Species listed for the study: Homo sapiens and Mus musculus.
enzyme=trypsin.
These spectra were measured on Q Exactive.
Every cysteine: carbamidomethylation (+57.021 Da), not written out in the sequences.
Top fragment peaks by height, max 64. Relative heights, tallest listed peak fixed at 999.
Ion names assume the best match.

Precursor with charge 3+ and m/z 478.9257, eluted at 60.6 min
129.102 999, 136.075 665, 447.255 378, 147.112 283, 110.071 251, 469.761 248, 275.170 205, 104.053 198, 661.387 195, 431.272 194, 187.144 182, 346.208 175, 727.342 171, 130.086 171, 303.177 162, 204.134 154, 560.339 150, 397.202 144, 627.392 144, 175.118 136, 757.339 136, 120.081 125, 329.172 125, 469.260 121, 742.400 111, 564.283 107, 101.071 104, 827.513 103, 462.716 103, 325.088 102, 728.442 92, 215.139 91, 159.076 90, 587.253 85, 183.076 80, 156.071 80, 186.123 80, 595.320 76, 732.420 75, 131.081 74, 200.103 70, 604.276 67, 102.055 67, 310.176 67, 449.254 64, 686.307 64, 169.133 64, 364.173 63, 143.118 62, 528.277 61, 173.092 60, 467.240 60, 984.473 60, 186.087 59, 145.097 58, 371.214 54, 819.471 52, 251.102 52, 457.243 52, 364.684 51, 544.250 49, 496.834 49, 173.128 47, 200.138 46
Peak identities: y1 = 147.11; y2 = 204.13; y3 = 275.17; y4 = 346.21; y5 = 447.26; y6 = 560.34; y7 = 661.39; y8 = 732.42; b5 = 604.28; y1-18 = 129.10; y1-17 = 130.09; y2-18 = 186.12; b5-17 = 587.25; a1 = 101.07; int. AAG = 200.10; immonium E = 102.06; immonium M = 104.05
Assignment: QMKSEVATLTAAGK
ID confidence: 99%
Next best: none found
Modified residues: none
Elemental formula: C60H107N17O21S
Monoisotopic mass: 1433.7548 Da
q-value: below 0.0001
From protein: ATP synthase F(1) complex subunit gamma, mitochondrial (ATP5F1C, P36542)
Protein positions: 113-126
Protein's organism: Homo sapiens
Order not shown by the fragments: Q1-E5
Apparently also in the isolation window: MGGGKGAIDHYVTPVKAGR [z=4] - y1 = 175.12; y3 = 303.18; y4 = 431.27; y6 = 627.39; y7 = 728.44; y8 = 827.51